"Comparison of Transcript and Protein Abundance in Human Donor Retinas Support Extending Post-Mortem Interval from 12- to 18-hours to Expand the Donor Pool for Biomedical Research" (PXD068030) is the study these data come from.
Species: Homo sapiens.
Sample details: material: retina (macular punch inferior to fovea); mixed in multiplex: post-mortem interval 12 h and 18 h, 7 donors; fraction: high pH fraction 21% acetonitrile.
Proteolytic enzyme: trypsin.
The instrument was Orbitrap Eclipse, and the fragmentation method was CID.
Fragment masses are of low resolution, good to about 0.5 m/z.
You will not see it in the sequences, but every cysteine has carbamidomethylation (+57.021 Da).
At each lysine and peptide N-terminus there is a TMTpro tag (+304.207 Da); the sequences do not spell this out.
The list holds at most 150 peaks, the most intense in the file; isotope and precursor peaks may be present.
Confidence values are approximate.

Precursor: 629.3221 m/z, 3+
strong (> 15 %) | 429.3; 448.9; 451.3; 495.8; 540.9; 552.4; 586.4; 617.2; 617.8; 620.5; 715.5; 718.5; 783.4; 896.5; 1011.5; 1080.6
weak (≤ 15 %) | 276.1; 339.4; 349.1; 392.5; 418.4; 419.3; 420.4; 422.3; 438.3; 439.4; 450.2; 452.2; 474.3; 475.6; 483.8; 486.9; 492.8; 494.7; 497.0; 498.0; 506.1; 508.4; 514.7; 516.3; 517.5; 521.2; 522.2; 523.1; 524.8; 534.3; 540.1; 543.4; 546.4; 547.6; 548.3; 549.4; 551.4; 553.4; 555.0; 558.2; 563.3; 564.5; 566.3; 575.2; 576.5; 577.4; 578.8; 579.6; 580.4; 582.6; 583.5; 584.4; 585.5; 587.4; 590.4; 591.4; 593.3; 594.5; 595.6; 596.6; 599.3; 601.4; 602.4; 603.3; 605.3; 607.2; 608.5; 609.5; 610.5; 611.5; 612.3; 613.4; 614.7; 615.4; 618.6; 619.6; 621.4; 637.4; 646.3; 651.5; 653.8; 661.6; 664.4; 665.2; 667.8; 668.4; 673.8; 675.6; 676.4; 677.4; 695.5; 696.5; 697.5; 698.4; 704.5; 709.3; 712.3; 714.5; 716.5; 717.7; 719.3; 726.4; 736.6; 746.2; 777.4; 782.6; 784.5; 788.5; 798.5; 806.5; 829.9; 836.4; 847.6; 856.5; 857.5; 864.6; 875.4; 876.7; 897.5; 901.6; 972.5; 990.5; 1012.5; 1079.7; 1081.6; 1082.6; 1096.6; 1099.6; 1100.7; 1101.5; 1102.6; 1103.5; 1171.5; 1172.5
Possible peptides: {"YDEAIDCYTK": "99%"}
Modified residues: only the fixed ones; Chemical formula: C71[13C]14H130N14[15N]4O27S; Intensity explained: 43%; From protein: RNA polymerase II-associated protein 3 (RPAP3, Q9H6T3); Location: 149-158; Organism: Homo sapiens; Observed mass: 1884.944 Da; Order not shown by the fragments: Y1-E3
Identified fragments: 438.3 (y4(2+)), 448.9 (b5(2+)), 451.3 (y1), 452.2 (y1 isotope), 486.9 (y5-H2O(2+)), 495.8 (y5(2+)), 552.4 (y2), 553.4 (y2 isotope), 586.4 (b7(2+)), 667.8 (b8(2+)), 697.5 (y3-H2O), 709.3 (b9-H2O(2+)), 712.3 (b3), 715.5 (y3), 716.5 (y3 isotope), 718.5 (b9(2+)), 783.4 (b4), 784.5 (b4 isotope), 857.5 (y4-H2O), 875.4 (y4), 896.5 (b5), 897.5 (b5 isotope), 990.5 (y5), 1011.5 (b6), 1012.5 (b6 isotope), 1171.5 (b7), 1172.5 (b7 isotope)